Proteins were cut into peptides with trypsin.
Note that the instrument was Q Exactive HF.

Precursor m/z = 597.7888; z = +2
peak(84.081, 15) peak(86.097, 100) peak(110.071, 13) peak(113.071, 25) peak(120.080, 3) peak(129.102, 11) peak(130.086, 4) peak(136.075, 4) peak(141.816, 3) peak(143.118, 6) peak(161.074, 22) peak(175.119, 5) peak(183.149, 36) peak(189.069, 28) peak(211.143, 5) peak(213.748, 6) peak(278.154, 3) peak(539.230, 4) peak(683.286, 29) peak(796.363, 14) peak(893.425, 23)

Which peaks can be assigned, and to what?
- immonium L/I, 86.097
- int IP-CO, 183.149
- y6, 683.286
- b2, 189.069
- y8, 893.425
- a2, 161.074
- immonium K-NH3, 84.081
- y7, 796.363
- y1-H2O, 129.102
- int IP, 211.143
- y4, 539.230
- y1-NH3, 130.086
- y2, 278.154

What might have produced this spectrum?
GMIPLGSC[+57.0215]TMK (confidence 99%)

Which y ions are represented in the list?
y2, y4, y6, y7 and y8.